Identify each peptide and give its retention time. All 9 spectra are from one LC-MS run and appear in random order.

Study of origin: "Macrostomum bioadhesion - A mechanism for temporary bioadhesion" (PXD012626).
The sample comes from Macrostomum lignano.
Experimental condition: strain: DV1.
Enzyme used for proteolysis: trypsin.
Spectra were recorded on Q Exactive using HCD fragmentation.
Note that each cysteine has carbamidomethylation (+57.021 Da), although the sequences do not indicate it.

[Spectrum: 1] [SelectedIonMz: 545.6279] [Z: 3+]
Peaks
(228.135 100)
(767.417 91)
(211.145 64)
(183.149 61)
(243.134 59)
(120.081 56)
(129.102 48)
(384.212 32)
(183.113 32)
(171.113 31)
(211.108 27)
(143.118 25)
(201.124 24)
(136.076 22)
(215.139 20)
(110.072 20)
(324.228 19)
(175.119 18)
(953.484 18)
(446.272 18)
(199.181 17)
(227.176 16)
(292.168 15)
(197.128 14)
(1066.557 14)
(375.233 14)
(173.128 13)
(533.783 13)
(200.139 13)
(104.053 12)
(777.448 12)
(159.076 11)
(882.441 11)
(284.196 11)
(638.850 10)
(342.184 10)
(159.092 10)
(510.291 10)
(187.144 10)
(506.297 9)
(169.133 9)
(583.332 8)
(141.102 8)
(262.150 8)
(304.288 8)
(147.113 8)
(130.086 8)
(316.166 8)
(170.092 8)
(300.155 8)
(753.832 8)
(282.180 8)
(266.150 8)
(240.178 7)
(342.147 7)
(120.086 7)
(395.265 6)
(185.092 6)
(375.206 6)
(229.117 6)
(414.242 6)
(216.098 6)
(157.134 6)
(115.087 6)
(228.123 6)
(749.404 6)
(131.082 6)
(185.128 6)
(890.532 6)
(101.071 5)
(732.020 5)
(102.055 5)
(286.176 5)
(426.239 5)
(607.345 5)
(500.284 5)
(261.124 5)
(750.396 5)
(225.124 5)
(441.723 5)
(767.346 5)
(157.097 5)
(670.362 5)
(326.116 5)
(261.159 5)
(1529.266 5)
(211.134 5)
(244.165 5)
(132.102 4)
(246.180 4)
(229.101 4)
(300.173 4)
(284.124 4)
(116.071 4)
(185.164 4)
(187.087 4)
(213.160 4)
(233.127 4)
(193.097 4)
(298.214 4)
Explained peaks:
228.135: b2
767.417: y7
384.212: y7++
211.108: b2-NH3
110.072: immonium H
324.228: PLL internal
175.119: y1
953.484: y9
446.272: y4
292.168: y5++
1066.557: y10
375.233: y3
533.783: y10++
200.139: a2
104.053: immonium M
882.441: y8
638.850: y12++
342.184: MPL internal
510.291: PLLAD internal
583.332: y5
262.150: y2
300.155: LAD internal
342.147: b3-NH3
395.265: PLLA internal
375.206: y7-H2O++
749.404: y7-H2O
426.239: y12+++
750.396: y7-NH3
441.723: y8++
670.362: y6
284.124: ADP internal
298.214: LLA internal
Best match: LNMPLLADPSHAISR
Assignment confidence: firm
Likely also present: LSLGLTPYVK (2+, m/z 545.83): y1 147.113, b2 201.124, y2 246.180, y4 506.297, y5 607.345, y7 777.448, y8 890.532
tR = 42.1 min

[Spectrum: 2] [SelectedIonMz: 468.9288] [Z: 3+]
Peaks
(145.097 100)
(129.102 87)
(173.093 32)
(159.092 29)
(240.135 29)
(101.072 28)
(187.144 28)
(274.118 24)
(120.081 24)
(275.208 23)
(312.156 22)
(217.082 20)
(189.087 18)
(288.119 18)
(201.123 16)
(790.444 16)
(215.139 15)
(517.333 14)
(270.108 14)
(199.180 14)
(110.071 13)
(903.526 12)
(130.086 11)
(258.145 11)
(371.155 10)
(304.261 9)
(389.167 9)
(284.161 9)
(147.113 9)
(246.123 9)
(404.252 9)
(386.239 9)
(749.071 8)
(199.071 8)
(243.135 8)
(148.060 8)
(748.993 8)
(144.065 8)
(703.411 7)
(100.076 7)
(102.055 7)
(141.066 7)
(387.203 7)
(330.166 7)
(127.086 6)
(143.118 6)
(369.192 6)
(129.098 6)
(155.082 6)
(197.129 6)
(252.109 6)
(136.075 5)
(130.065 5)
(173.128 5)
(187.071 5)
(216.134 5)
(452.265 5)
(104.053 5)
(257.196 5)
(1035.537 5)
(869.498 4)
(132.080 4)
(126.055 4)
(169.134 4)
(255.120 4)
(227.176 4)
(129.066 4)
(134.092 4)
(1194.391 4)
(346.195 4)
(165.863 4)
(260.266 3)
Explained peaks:
145.097: a2
129.102: y1-H2O
173.093: b2
159.092: immonium W
275.208: y2
312.156: DTI-H2O internal
288.119: b3
790.444: y6
517.333: y4
270.108: b3-H2O
903.526: y7
130.086: y1-NH3
371.155: b4-H2O
389.167: b4
147.113: y1
404.252: y3
386.239: y3-H2O
703.411: y5
102.055: immonium E
387.203: ISW internal
330.166: DTI internal
369.192: ISW-H2O internal
155.082: b2-H2O
452.265: y7++
257.196: y2-H2O
Best match: TADTIISWLEKK
Assignment confidence: firm
tR = 49.2 min

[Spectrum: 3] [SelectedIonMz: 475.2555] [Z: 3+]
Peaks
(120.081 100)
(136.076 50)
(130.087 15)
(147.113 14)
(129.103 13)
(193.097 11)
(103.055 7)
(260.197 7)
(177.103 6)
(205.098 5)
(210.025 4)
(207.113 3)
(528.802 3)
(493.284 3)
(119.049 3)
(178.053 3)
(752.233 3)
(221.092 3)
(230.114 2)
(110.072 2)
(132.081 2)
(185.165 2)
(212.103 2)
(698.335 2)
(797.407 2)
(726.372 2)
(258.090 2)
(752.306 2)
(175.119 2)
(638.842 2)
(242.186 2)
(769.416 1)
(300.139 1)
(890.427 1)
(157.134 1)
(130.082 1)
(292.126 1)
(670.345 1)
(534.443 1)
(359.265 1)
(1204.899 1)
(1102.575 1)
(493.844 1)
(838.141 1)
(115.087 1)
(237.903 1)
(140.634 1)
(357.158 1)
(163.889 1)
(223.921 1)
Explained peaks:
120.081: immonium F
136.076: immonium Y
130.087: y1-NH3
147.113: y1
129.103: y1-H2O
193.097: GY-CO internal
260.197: y2
177.103: a2
205.098: b2
528.802: y10++
493.284: y9++
221.092: GY internal
258.090: PC internal
638.842: y12++
242.186: y2-H2O
359.265: y3
357.158: PCV internal
Best match: FGYAGGRPCVVLK
Assignment confidence: firm
tR = 31.4 min

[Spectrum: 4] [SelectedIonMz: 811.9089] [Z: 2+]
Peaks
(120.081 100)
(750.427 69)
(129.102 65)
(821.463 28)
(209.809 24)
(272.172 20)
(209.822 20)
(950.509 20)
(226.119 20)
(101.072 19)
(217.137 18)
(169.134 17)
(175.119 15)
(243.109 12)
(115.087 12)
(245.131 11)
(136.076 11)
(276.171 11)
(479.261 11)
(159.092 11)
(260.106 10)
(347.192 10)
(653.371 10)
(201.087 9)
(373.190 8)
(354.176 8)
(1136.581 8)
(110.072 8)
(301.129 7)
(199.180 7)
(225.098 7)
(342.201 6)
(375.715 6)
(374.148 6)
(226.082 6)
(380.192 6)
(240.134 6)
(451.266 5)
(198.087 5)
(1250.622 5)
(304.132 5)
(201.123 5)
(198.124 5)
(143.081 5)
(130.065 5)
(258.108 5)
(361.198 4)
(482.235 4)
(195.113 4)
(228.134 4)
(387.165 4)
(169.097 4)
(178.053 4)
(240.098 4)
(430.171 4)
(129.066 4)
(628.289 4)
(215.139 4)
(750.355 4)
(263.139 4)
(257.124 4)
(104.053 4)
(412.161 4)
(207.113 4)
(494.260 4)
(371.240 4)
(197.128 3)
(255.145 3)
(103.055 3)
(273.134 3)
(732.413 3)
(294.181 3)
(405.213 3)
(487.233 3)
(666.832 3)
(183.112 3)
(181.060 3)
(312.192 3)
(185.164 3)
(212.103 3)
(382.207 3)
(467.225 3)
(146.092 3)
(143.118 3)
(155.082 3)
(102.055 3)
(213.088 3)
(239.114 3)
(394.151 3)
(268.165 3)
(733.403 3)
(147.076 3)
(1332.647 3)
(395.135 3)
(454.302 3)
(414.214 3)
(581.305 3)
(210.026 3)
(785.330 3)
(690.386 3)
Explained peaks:
750.427: y8
821.463: y9
272.172: y2
950.509: y10
101.072: immonium Q
217.137: a2
175.119: y1
245.131: b2
479.261: PPGGAV internal
159.092: immonium W
653.371: y7
373.190: b3
1136.581: y11
375.715: y8++
374.148: MQN internal
380.192: PPGGA internal
1250.622: y12
228.134: GAV internal
387.165: WEA internal
430.171: NWE internal
104.053: immonium M
412.161: NWE-H2O internal
371.240: y3
255.145: y2-NH3
487.233: b4
212.103: PGG internal
382.207: PGGAV internal
102.055: immonium E
268.165: AVP internal
733.403: y8-NH3
785.330: b6-NH3
Best match: IMQNWEAPPGGAVPR
Assignment confidence: firm
tR = 35.2 min

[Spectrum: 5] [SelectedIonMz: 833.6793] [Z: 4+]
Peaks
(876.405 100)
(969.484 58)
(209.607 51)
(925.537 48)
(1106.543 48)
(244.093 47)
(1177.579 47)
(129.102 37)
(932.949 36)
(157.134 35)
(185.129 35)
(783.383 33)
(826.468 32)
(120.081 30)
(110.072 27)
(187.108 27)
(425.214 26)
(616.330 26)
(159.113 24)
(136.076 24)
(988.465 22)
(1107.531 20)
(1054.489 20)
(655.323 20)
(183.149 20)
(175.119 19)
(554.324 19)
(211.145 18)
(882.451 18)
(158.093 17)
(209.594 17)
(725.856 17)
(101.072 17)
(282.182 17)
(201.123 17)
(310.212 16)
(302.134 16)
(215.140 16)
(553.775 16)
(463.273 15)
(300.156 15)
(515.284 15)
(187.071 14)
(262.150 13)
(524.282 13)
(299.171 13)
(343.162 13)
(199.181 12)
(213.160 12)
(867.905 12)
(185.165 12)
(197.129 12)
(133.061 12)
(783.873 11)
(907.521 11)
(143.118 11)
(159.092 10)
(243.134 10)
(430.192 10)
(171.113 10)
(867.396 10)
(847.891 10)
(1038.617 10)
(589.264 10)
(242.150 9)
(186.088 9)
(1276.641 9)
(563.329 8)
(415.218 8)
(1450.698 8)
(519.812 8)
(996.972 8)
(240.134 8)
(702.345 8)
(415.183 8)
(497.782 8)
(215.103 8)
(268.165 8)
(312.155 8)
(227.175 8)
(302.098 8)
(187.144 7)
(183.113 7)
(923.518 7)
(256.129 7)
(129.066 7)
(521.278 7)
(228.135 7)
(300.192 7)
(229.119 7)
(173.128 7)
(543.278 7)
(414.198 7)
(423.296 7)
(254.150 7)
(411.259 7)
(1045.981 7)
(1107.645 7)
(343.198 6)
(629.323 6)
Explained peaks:
876.405: y16++
969.484: y8
925.537: b9
1106.543: y9
244.093: DQ internal
1177.579: y10
932.949: y17++
157.134: a2
185.129: b2
783.383: y6
826.468: b8
110.072: immonium H
187.108: SV internal
425.214: y3
616.330: b6
159.113: SV-CO internal
136.076: immonium Y
988.465: y18-NH3++
1054.489: y19++
655.323: y5
183.149: PI-CO internal
175.119: y1
554.324: b11-H2O++
211.145: PI internal
882.451: y7
158.093: y1-NH3
725.856: y13++
101.072: immonium Q
282.182: VLS-H2O internal
201.123: LS internal
310.212: PIV internal
302.134: SVD internal
553.775: y9++
463.273: b9++
300.156: b3
515.284: b5
187.071: AD internal
262.150: y2
524.282: y4
299.171: QIG internal
343.162: VDQ internal
213.160: IV internal
867.905: y16-H2O++ 13C
185.165: IV-CO internal
907.521: b9-H2O
143.118: IG-CO internal
430.192: SVDQ internal
171.113: IG internal
867.396: y16-H2O++
847.891: y15++
1038.617: b10
242.150: QI internal
1276.641: y11
563.329: b11++
415.218: LSVD internal
519.812: b10++
996.972: y18++
415.183: IGED internal
215.103: VD internal
302.098: GED internal
183.113: LS-H2O internal
228.135: VQ internal
300.192: VLS internal
173.128: LS-CO internal
414.198: DQIG internal
423.296: PIVL internal
411.259: TPIV internal
1045.981: y19-NH3++
1107.645: b11-H2O
Best match: LADSKTPIVLSVDQIGEDSSVAHSVQMVYSR
Assignment confidence: firm
tR = 48.8 min

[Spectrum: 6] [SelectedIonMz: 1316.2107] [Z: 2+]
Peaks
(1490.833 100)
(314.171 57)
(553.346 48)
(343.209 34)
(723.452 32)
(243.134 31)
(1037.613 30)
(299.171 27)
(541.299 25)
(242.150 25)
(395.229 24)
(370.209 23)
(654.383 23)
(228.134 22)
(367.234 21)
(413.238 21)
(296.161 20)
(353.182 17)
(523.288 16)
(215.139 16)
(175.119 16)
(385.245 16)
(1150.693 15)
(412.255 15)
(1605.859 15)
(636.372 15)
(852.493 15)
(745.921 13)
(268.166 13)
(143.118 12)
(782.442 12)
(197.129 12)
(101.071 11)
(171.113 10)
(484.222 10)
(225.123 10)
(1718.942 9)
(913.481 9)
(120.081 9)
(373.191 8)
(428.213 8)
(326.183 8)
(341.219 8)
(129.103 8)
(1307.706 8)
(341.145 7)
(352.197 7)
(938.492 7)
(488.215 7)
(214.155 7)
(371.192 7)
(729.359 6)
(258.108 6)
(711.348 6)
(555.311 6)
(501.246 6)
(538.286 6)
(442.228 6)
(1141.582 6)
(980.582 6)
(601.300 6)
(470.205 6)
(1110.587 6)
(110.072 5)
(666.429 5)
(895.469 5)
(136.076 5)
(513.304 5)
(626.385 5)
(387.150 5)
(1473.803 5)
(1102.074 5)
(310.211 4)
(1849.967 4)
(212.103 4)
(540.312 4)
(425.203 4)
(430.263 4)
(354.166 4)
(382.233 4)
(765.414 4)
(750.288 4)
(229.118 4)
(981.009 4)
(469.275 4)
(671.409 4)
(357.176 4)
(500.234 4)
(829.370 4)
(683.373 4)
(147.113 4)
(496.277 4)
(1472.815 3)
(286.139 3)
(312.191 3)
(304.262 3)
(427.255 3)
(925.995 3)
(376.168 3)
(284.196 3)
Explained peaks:
1490.833: y14
314.171: b3
553.346: y5
343.209: y3
723.452: y7
243.134: b2
1037.613: y10
299.171: AVQ internal
541.299: b5
242.150: QL internal
395.229: b4-H2O
370.209: QLQ internal
654.383: b6
228.134: VQ internal
413.238: b4
296.161: b3-H2O
523.288: b5-H2O
215.139: a2
175.119: y1
385.245: a4
1150.693: y11
412.255: LAVQ internal
1605.859: y15
636.372: b6-H2O
852.493: y8
745.921: y14++
268.166: GLP internal
143.118: AV-CO internal
782.442: b7
101.071: immonium Q
171.113: AV internal
225.123: b2-H2O
1718.942: y16
913.481: b8
373.191: LQM internal
326.183: y3-NH3
341.219: VQL internal
1307.706: precursor-NH3++
341.145: PNE internal
488.215: QMLD internal
214.155: QL-CO internal
501.246: QLQM internal
1141.582: b10
980.582: y9
666.429: y6
895.469: b8-H2O
513.304: a5
626.385: a6
1473.803: y14-NH3
212.103: PN internal
765.414: b7-NH3
229.118: LD internal
981.009: y18-NH3++
469.275: VQLQ internal
357.176: NEI internal
1472.815: y14-H2O
284.196: LAV internal
Best match: ELAVQLQMLDPNEIGKEGLPLPAR
Assignment confidence: firm
tR = 53.7 min

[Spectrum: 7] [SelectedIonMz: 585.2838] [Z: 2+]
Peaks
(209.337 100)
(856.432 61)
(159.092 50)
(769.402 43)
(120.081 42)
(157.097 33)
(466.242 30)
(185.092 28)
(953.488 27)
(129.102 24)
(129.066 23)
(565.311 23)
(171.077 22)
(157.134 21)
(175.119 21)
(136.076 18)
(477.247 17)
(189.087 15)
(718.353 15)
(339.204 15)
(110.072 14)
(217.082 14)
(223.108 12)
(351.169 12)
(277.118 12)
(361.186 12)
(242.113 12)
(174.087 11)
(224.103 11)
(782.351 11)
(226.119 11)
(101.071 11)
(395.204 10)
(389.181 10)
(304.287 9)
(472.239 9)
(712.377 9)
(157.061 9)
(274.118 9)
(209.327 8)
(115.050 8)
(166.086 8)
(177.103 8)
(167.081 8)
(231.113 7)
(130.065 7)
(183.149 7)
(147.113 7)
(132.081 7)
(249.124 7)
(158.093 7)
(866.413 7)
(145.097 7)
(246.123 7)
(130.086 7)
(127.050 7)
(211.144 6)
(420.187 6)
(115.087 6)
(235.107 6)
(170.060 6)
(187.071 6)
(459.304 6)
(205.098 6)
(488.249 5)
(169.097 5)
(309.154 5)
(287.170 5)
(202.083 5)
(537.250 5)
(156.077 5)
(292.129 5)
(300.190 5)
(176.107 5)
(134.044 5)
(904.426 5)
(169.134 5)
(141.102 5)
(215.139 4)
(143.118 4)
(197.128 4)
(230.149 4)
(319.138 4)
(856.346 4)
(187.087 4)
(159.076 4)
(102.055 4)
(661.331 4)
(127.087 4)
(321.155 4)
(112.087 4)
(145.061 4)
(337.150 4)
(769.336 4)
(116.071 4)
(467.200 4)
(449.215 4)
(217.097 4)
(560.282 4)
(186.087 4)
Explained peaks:
856.432: y8
769.402: y7
120.081: immonium F
466.242: y4
953.488: y9
565.311: y5
175.119: y1
136.076: immonium Y
477.247: y9++
189.087: a2
217.082: b2
242.113: PSG internal
224.103: PSG-H2O internal
395.204: y3
389.181: PSGF internal
712.377: y6
274.118: SGF-H2O internal
158.093: y1-NH3
488.249: PSGFV internal
292.129: SGF internal
321.155: y2-NH3
112.087: immonium R-NH3
449.215: y4-NH3
Best match: TDPSGFVAGYR
Assignment confidence: firm
tR = 31.8 min

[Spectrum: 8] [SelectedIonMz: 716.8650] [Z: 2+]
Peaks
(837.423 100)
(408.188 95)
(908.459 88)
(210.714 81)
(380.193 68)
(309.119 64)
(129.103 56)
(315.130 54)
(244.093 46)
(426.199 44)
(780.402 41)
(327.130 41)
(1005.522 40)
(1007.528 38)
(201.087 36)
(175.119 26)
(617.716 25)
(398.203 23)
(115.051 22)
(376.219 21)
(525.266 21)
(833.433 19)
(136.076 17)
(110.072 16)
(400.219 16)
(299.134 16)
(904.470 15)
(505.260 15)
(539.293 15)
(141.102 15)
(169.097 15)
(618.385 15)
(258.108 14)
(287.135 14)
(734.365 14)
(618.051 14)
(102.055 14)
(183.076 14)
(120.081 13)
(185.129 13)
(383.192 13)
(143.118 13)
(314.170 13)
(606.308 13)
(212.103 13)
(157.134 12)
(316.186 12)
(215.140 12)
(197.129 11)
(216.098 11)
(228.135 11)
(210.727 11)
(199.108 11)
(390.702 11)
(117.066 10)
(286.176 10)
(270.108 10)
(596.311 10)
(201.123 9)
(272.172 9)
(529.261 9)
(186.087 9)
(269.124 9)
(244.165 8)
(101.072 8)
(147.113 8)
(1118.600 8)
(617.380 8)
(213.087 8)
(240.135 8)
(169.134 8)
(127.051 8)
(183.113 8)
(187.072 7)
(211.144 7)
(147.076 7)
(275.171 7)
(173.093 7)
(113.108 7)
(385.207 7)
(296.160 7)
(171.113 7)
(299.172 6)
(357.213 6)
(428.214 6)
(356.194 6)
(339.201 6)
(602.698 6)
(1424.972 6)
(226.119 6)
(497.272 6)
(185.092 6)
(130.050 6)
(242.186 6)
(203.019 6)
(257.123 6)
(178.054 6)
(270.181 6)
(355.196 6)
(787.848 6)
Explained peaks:
129.103: y1-H2O
315.130: b4
244.093: b3
1005.522: y10
115.051: b2
376.219: y4
833.433: y8
400.219: a5
904.470: y9
505.260: y5
287.135: a4
734.365: y7
102.055: immonium E
606.308: y6
216.098: a3
201.123: y2-NH3
529.261: b6
101.072: immonium Q
147.113: y1
1118.600: y11
275.171: y3
428.214: b5
Best match: GGEAITAVQTETGAK
Assignment confidence: firm
tR = 26.4 min

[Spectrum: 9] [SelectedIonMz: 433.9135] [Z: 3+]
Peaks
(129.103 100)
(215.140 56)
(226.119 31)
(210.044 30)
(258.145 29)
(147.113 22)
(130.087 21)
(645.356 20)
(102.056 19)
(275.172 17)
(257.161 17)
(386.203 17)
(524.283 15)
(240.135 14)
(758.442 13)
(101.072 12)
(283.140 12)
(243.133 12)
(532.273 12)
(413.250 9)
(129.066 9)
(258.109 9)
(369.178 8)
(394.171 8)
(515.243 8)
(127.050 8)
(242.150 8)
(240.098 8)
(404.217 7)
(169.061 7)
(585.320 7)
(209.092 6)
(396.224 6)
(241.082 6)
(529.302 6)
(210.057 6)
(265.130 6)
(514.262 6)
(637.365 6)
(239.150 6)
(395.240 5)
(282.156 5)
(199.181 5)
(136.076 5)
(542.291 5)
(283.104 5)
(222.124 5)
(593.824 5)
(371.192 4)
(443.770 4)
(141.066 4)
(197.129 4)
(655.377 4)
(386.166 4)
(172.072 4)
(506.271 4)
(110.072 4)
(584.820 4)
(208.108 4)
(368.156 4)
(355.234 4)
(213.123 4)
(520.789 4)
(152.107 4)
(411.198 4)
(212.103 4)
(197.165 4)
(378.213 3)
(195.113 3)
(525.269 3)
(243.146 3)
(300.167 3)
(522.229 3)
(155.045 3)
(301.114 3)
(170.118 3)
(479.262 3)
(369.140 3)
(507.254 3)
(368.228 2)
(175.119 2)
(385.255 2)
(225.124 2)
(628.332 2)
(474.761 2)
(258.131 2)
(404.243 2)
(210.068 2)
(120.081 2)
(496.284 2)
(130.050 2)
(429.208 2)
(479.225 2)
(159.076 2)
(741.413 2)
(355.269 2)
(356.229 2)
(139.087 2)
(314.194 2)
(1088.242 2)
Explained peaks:
129.103: y1-H2O
215.140: a2
258.145: y2-NH3
147.113: y1
130.087: y1-NH3
645.356: y5
102.056: immonium E
275.172: y2
257.161: y2-H2O
386.203: y3-H2O
524.283: b5-H2O
758.442: y6
101.072: immonium Q
243.133: b2
532.273: y4
413.250: GNKL internal
515.243: y4-NH3
404.217: y3
529.302: y9++
514.262: y4-H2O
637.365: b6-H2O
542.291: b5
283.104: EGN-H2O internal
593.824: y10++
371.192: IQE internal
443.770: y7++
655.377: b6
386.166: QEQ internal
584.820: y10-H2O++
368.156: QEQ-H2O internal
355.234: LIQ internal
520.789: y9-NH3++
525.269: b5-NH3
300.167: GNK internal
301.114: EGN internal
225.124: b2-H2O
628.332: y5-NH3
429.208: EGNK internal
741.413: y6-NH3
355.269: KLI internal
356.229: NKL internal
Best match: LEGNKLIQEQK
Assignment confidence: firm
tR = 22.7 min